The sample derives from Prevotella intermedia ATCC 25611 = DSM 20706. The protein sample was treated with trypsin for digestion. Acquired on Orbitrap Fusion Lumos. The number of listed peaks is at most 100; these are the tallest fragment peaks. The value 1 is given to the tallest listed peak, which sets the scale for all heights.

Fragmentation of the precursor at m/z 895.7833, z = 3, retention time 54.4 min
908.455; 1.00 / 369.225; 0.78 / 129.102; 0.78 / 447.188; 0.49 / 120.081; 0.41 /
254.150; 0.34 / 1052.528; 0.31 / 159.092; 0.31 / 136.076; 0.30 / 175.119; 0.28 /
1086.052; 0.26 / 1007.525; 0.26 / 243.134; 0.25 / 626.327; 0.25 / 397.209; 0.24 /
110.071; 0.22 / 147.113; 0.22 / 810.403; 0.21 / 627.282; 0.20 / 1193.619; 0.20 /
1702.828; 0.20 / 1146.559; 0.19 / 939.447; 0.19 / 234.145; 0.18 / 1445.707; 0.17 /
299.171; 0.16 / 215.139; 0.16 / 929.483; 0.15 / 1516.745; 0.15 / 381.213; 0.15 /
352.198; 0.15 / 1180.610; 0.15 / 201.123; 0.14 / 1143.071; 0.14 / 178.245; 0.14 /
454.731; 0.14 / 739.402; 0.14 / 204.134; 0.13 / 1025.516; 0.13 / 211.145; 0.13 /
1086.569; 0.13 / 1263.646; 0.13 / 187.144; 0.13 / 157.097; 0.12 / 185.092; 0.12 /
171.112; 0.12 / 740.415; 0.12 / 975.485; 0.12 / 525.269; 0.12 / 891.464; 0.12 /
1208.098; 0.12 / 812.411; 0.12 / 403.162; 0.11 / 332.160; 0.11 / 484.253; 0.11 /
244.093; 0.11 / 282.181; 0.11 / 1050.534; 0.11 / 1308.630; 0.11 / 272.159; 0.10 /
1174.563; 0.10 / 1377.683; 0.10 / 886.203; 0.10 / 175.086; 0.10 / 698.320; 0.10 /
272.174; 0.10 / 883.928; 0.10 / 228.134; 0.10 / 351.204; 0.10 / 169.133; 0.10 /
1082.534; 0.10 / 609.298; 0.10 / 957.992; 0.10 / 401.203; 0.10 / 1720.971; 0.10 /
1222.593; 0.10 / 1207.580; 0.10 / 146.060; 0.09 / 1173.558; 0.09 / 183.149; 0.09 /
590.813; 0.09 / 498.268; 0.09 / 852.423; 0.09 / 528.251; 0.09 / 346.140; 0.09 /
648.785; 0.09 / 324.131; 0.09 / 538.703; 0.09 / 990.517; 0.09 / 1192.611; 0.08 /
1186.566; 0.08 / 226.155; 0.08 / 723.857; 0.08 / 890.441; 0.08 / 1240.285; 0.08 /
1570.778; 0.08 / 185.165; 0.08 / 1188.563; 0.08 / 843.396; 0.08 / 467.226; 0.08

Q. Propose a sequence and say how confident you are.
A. GTIENAANLVWAHDSVVPLADMFSK
Confidence in the match: firm, 99%

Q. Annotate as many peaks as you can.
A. 147.113 y1 | 234.145 y2 | 381.213 y3 | 627.282 y5 | 698.320 y6 | 908.455 y8 | 454.731 y8²⁺ | 1007.525 y9 | 1193.619 y11 | 1445.707 y13 | 1516.745 y14 | 1702.828 y15 | 957.992 y17²⁺ | 1050.534 y19²⁺ | 1086.052 y20²⁺ | 1143.071 y21²⁺ | 272.159 b3 | 401.203 b4 | 1377.683 b13 | 129.102 y1-H2O | 890.441 y8-H2O | 843.396 y15-NH3²⁺ | 254.150 b3-H2O | 282.181 int(PLA) | 299.171 int(ANL) | 324.131 int(AHD) | 397.209 int(PLAD) | 528.251 int(PLADM) | 110.071 immonium H | 120.081 immonium F | 159.092 immonium W

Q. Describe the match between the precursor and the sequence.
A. Compared with the calculated m/z (895.7829), the error amounts to +0.5 ppm.

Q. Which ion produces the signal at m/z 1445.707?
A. m/z 1445.707 is due to y13, that is, the last 13 residues (HDSVVPLADMFSK), charge 1+.

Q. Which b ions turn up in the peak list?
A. b3, b4 and b13.

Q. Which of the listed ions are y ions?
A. y1, y2, y3, y5, y6, y8, y9, y11, y13, y14, y15, y17, y19, y20 and y21.